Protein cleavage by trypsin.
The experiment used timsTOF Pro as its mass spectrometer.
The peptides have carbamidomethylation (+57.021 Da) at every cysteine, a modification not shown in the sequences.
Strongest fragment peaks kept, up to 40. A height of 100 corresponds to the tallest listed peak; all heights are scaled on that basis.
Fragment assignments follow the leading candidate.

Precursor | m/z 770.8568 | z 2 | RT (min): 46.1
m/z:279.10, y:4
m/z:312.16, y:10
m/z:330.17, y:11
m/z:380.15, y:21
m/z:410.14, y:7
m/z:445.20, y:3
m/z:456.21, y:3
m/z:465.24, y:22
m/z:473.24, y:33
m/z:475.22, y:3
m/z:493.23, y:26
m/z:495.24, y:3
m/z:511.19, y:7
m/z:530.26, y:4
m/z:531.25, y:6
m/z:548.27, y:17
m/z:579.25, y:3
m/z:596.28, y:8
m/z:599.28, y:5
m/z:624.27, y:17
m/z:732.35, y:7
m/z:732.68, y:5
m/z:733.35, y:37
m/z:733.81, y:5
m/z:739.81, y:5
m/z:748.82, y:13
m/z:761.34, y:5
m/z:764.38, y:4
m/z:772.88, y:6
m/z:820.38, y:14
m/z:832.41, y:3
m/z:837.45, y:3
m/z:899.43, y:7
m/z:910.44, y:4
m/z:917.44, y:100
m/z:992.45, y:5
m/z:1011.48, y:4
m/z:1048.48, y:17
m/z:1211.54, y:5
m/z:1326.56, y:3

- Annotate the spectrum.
  y4 = 473.24; y6 = 733.35; y7 = 820.38; y8 = 917.44; y9 = 1048.48; y10 = 1211.54; y11 = 1326.56; b3 = 330.17; b4 = 493.23; b5 = 624.27; y4-NH3 = 456.21; y8-H2O = 899.43; b3-H2O = 312.16; b4-H2O = 475.22; a4 = 465.24; int(TDY) = 380.15; int(DYM) = 410.14; int(TDYM) = 511.19

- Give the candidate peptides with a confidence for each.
  LTDYMPSPYPNDK
Confidence: 99%

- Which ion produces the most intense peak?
  The peak at m/z 917.44 is assigned to y8, which represents the last 8 residues (PSPYPNDK), charge 1+.

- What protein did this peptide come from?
  Cytochrome c domain-containing protein (EDS130_LOCUS6551, A0A813UUT8, Adineta ricciae), residues 152 to 164 (shared; other genes: 3).

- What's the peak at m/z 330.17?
  m/z 330.17 is b3: the first 3 residues (LTD), charge 1+.

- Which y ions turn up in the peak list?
  y4, y6, y7, y8, y9, y10 and y11.